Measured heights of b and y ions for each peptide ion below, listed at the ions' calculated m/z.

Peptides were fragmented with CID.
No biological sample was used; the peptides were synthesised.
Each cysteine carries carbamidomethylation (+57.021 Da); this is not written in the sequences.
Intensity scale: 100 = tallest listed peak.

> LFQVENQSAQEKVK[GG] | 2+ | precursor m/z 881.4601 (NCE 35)
261.156 42 y1
360.224 48 y2
389.218 40 b3
452.248 1 y7^2+
488.319 74 y3
516.278 2 y8^2+
617.329 67 b5
637.820 1 y10^2+
687.355 11 y11^2+
701.852 3 b12^2+
731.372 14 b6
745.420 40 y5
751.386 43 y12^2+
816.457 72 y6
824.918 85 y13^2+
859.431 32 b7
903.489 88 y7
946.463 10 b8
1017.500 13 b9
1031.548 24 y8
1145.559 98 b10
1274.601 98 b11
1373.702 40 y11
1402.696 19 b12
1501.760 100 y12

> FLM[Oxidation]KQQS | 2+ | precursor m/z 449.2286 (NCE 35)
234.108 14 y2
261.160 37 b2
319.152 2 y5^2+
332.678 11 b5^2+
362.167 2 y3
375.694 21 y6^2+
396.707 70 b6^2+
408.195 19 b3
490.262 25 y4
536.290 4 b4
637.297 100 y5
664.349 14 b5
750.381 2 y6
792.407 4 b6

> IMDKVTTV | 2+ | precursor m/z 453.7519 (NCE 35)
219.134 6 y2
245.132 23 b2
320.182 2 y3
360.159 3 b3
395.212 5 b7^2+
397.210 2 y7^2+
488.254 2 b4
547.345 4 y5
587.322 4 b5
662.372 100 y6
688.370 9 b6
789.417 12 b7
793.412 17 y7

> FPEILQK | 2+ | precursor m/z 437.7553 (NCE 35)
147.113 3 y1
245.128 8 b2
275.171 2 y2
364.221 100 y6^2+
374.171 3 b3
388.255 6 y3
487.255 3 b4
501.340 7 y4
600.339 3 b5
630.382 30 y5
727.435 24 y6
728.398 13 b6

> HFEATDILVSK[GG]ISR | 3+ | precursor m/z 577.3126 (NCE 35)
175.119 4 y1
243.111 2 b4^2+
262.151 21 y2
285.135 4 b2
309.190 3 y4^2+
351.148 1 b6^2+
352.706 19 y5^2+
375.235 32 y3
402.240 34 y6^2+
407.690 17 b7^2+
414.177 1 b3
458.782 16 y7^2+
464.232 42 b8^2+
485.214 3 b4
513.766 14 b9^2+
515.324 11 y8^2+
557.282 12 b10^2+
586.262 2 b5
617.373 26 y4
623.362 1 y10^2+
658.880 2 y11^2+
678.351 2 b11^2+
701.289 37 b6
704.405 100 y5
723.402 9 y12^2+
734.893 4 b12^2+
778.409 4 b13^2+
796.936 10 y13^2+
803.473 56 y6
814.373 73 b7
916.557 11 y7
927.457 54 b8
1026.526 25 b9
1113.557 4 b10

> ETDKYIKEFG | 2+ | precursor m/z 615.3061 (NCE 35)
223.108 13 y2
231.098 12 b2
319.145 23 b5^2+
346.124 2 b3
352.150 8 y3
439.735 6 b7^2+
442.747 21 y7^2+
474.219 8 b4
480.245 29 y4
500.261 19 y8^2+
504.256 17 b8^2+
550.785 35 y9^2+
577.790 100 b9^2+
593.329 38 y5
637.283 8 b5
750.367 27 b6
756.393 29 y6
878.462 13 b7
884.488 12 y7
999.515 8 y8
1007.504 12 b8

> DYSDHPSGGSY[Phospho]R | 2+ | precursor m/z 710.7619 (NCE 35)
279.098 1 b2
402.158 4 y7^2+
470.687 15 y8^2+
505.181 2 y3
528.201 5 y9^2+
562.202 16 y4
571.717 24 y10^2+
618.215 49 b5
619.224 17 y5
623.706 1 b11^2+
653.248 67 y11^2+
706.256 2 y6
715.268 1 b6
802.300 4 b7
803.308 100 y7
859.322 3 b8
940.367 6 y8
1055.394 2 y9
1142.426 2 y10
1246.405 2 b11

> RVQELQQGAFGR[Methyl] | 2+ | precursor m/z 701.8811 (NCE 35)
246.156 5 y2
256.177 4 b2
325.174 3 y6^2+
377.714 5 b6^2+
384.235 15 b3
389.204 1 y7^2+
393.224 10 y3
441.743 9 b7^2+
445.746 4 y8^2+
464.262 11 y4
470.254 14 b8^2+
505.773 8 b9^2+
510.267 4 y9^2+
513.278 72 b4
521.283 25 y5
574.296 4 y10^2+
579.307 7 b10^2+
607.817 8 b11^2+
623.831 4 y11^2+
626.362 38 b5
649.342 23 y6
754.421 46 b6
777.400 23 y7
882.479 37 b7
890.484 100 y8
939.501 22 b8
1010.538 76 b9
1019.527 18 y9
1147.585 23 y10
1157.606 37 b10
1214.628 87 b11
1246.654 29 y11

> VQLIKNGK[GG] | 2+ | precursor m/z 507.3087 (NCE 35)
228.134 48 b2
261.156 3 y1
318.177 4 y2
341.218 26 b3
393.745 2 y6^2+
432.220 7 y3
454.302 10 b4
457.775 9 y7^2+
560.315 28 y4
582.397 1 b5
673.399 40 y5
696.440 3 b6
753.462 3 b7
786.483 100 y6

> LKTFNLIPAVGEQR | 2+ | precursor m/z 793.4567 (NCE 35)
242.186 2 b2
303.178 4 y2
343.234 1 b3
489.242 9 y4
490.302 3 b4
548.809 1 y10^2+
588.310 3 y5
604.345 3 b5
659.347 2 y6
672.867 2 y12^2+
717.429 9 b6
736.915 5 y13^2+
756.400 100 y7
830.513 39 b7
869.484 30 y8
927.566 2 b8
982.568 10 y9
998.603 1 b9
1096.611 9 y10
1097.672 12 b10
1243.679 7 y11
1283.736 4 b12
1344.727 13 y12

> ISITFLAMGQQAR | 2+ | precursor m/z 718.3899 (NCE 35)
246.156 7 y2
374.215 14 y3
415.255 4 b4
502.273 25 y4
511.266 1 y9^2+
559.295 99 y5
561.790 2 y10^2+
562.324 9 b5
618.332 9 y11^2+
661.848 10 y12^2+
675.408 13 b6
690.335 100 y6
746.445 26 b7
761.372 59 y7
874.456 39 y8
877.485 20 b8
934.507 12 b9
1021.525 16 y9
1062.565 15 b10
1122.572 11 y10
1190.624 14 b11
1261.661 20 b12

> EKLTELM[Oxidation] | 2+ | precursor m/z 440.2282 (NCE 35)
166.053 64 y1
279.137 100 y2
357.705 9 b6^2+
408.180 73 y3
509.228 27 y4
601.319 9 b5
622.312 64 y5
714.403 18 b6

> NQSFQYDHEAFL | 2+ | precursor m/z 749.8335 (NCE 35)
243.109 8 b2
279.170 24 y2
330.141 4 b3
366.172 4 y6^2+
447.703 1 y7^2+
477.209 3 b4
479.250 4 y4
511.733 4 y8^2+
575.233 9 b9^2+
585.267 9 y9^2+
605.268 9 b5
610.752 47 b10^2+
616.309 11 y5
628.783 13 y10^2+
684.286 100 b11^2+
692.812 11 y11^2+
731.336 27 y6
768.331 6 b6
883.358 8 b7
894.399 23 y7
1020.417 5 b8
1022.458 16 y8
1149.460 6 b9
1169.526 15 y9
1220.497 78 b10
1256.558 42 y10
1367.565 4 b11

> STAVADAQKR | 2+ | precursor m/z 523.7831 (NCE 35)
175.119 8 y1
189.087 3 b2
260.124 16 b3
303.214 4 y2
309.172 4 y5^2+
344.690 9 y6^2+
359.193 12 b4
394.225 35 y7^2+
430.230 74 b5
431.272 8 y3
480.267 14 y9^2+
502.310 44 y4
545.257 5 b6
616.294 2 b7
617.337 45 y5
688.374 100 y6
744.352 2 b8
787.442 21 y7
858.479 15 y8
872.447 2 b9